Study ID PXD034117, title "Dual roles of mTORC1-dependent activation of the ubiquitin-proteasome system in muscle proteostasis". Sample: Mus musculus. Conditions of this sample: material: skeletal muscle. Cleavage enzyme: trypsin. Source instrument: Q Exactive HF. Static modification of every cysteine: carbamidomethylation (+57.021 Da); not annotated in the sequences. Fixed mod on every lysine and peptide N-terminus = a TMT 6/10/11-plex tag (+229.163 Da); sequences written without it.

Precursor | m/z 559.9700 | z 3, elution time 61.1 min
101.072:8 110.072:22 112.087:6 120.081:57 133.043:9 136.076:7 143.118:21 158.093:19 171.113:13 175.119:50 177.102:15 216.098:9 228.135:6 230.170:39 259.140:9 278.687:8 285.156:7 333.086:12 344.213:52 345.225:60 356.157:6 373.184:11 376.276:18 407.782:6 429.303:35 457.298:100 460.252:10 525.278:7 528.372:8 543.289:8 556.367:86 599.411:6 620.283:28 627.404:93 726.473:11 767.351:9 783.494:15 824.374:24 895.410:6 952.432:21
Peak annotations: [(112.09, "imm(R-NH3)"), (120.08, "imm(F)"), (133.04, "imm(C(cam))"), (143.12, "int. VA-CO"), (158.09, "y1-NH3"), (171.11, "int. VA"), (175.12, "y1"), (228.14, "int. AVG"), (230.17, "tag ion"), (285.16, "int. VGAG"), (333.09, "int. CDG"), (344.21, "b1"), (345.23, "y3"), (429.30, "a2"), (457.30, "b2"), (460.25, "y4"), (528.37, "a3"), (556.37, "b3"), (599.41, "a4"), (620.28, "y5"), (627.40, "b4"), (726.47, "b5"), (767.35, "y6"), (783.49, "b6"), (824.37, "y7"), (895.41, "y8"), (952.43, "y9")]
Possible sequences: {"NIVAVGAGFCDGLR": "near certain"}
Formula: C70[13C]4H121N20[15N]O21S
Bonds covered: 12 of 13
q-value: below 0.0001
Protein: Glycerol-3-phosphate dehydrogenase 1-like protein (Gpd1l, Q3ULJ0)
Residues: 207-220
Protein's organism: Mus musculus
Residues the ladder does not order: G12-L13